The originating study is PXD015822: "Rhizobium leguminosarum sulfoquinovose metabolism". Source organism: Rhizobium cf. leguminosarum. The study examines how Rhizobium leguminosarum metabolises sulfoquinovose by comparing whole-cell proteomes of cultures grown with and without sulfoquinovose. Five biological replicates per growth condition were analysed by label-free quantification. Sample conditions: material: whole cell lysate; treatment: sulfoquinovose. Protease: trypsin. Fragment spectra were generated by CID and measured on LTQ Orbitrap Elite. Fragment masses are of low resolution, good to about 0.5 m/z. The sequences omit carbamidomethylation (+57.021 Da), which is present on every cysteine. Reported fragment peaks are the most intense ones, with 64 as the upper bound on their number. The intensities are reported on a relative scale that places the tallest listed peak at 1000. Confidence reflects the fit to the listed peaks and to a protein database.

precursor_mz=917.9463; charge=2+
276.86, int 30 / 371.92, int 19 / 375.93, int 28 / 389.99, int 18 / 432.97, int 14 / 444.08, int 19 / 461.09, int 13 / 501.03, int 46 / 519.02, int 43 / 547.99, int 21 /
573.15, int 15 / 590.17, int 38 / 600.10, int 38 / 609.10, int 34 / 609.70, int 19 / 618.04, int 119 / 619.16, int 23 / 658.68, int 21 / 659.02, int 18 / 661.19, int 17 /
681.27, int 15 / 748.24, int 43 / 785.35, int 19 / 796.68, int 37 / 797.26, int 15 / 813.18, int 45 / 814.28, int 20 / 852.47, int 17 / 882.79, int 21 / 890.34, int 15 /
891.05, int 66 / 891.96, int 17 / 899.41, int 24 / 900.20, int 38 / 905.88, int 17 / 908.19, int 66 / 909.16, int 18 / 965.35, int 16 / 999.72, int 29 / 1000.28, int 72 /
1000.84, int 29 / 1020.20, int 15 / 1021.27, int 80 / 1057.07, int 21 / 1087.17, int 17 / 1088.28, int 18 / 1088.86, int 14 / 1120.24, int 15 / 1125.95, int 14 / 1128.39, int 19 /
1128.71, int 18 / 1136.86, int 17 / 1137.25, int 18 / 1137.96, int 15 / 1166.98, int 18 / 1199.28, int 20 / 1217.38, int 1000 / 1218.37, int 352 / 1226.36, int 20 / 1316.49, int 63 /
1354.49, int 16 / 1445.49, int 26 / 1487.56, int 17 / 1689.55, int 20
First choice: ELFEVPVLCSLDEER - 99%
Mass error: -2.1 ppm | Intensity explained: 69% | Bonds covered: 9 of 14 | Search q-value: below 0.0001 | Residues the ladder does not order: E1-L2, P6-V7, D12-R15
Interpreted peaks: b4-H2O (501.03), b4 (519.02), y4 (547.99), a5 (590.17), b5-H2O (600.10), y10(2+) (609.10), b5 (618.04), b5 13C (619.16), y11(2+) (658.68), y5 (661.19), y6 (748.24), y13(2+) (796.68), a8 (899.41), y7 (908.19), y7 13C (909.16), y8 (1021.27), y10 (1217.38), y10 13C (1218.37), y11 (1316.49), y12 (1445.49)